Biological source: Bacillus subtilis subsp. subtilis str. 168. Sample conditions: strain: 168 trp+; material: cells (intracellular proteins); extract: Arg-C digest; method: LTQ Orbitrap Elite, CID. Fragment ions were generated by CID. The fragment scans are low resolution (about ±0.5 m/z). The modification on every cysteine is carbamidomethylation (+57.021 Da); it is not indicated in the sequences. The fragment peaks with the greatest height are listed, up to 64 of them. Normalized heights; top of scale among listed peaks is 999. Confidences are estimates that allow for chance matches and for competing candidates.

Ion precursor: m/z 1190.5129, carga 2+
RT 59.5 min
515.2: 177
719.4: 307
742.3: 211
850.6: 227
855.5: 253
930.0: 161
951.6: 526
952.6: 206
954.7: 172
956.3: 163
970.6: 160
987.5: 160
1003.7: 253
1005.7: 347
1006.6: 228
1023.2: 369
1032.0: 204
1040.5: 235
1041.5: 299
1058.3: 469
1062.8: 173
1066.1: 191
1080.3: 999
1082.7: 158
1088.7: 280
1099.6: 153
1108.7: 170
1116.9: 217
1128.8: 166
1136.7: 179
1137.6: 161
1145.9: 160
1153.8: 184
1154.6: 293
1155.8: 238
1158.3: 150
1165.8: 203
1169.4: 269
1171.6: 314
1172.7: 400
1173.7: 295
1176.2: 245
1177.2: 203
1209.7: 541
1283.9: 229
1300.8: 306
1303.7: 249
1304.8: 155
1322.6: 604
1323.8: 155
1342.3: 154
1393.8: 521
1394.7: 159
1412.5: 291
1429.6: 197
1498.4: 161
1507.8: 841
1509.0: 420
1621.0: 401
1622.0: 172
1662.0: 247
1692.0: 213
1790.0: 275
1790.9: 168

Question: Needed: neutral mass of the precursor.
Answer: 2379.011 Da; that is (m/z − 1.00728) times 2.

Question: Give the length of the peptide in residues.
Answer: 23 amino acid residues.

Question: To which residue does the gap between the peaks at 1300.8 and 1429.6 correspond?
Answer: The spacing of 128.8 matches glutamate (E), whose residue mass is 129.0.

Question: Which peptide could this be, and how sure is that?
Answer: SGADENDALNALEETMKSEGLGE (0.99)

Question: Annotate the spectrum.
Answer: y7+ = 719.4; b8-H2O+ = 742.3; y8+ = 850.6; b9-H2O+ = 855.5; y9+ = 951.6; y9+ iso1 = 952.6; b10-NH3+ = 970.6; b10+ = 987.5; b19++ = 1003.7; b11-H2O+ = 1040.5; b11-NH3+ = 1041.5; b11+ = 1058.3; b21++ = 1088.7; b12-NH3+ = 1154.6; b12-NH3+ iso1 = 1155.8; b12+ = 1171.6; y11+ = 1209.7; b13+ = 1300.8; y12+ = 1322.6; y12+ iso1 = 1323.8; y13+ = 1393.8; y13+ iso1 = 1394.7; b14+ = 1429.6; y14+ = 1507.8; y14+ iso1 = 1509.0; y15+ = 1621.0; y15+ iso1 = 1622.0; y16+ = 1692.0; b17+ or y17-NH3+ = 1790.0

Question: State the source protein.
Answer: Phosphocarrier protein HPr (ptsH, P08877), residues 66 to 88.

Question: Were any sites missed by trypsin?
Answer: n = 1; after K17.

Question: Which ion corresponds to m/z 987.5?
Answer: m/z 987.5 corresponds to b10+, i.e. the first 10 residues (SGADENDALN), charge 1+.

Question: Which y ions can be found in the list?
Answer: y7, y8, y9, y11, y12, y13, y14, y15 and y16.